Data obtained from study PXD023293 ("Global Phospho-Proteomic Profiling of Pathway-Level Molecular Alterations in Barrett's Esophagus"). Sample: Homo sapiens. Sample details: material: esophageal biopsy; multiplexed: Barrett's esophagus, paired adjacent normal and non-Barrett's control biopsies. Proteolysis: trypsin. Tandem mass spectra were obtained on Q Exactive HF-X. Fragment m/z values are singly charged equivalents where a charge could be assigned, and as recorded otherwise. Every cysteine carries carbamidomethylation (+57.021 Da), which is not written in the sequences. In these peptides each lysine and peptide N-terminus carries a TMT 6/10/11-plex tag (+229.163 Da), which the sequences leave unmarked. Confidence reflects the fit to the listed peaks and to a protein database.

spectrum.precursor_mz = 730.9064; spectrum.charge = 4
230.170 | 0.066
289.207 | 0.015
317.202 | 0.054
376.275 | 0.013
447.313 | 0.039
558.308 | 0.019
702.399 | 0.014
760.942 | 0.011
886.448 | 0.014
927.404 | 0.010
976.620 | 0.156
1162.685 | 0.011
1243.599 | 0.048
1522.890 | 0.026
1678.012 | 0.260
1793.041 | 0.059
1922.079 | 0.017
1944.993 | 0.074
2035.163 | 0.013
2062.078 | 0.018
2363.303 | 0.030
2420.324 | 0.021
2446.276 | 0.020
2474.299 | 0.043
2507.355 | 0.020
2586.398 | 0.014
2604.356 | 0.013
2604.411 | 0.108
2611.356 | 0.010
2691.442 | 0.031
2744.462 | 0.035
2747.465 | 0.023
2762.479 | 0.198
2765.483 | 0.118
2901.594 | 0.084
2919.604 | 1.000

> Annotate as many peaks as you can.
y1 at 376.275; y2 at 447.313; y5 at 976.620; y7 at 1162.685; y10 at 1678.012; y11 at 1793.041; y12 at 1922.079; y13 at 2035.163; y17 at 2363.303; y18 at 2420.324; y19 at 2507.355; y20 at 2604.411; b1 at 317.202; b4 at 558.308; b8 at 886.448; b11 at 1243.599; b16 at 1944.993; b19 at 2474.299; y20-H2O at 2586.398; a1 at 289.207; tag ion at 230.170

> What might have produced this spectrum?
1. SPSGPSGSLEN[Deamidated]GTKADGKDAK: 99%

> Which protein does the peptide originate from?
Tripartite motif-containing protein 29 (TRIM29, Q14134), residues 21 to 41.

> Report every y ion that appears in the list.
y1, y2, y5, y7, y10, y11, y12, y13, y17, y18, y19 and y20.

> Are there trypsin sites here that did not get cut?
missed=2; after K14 and K18.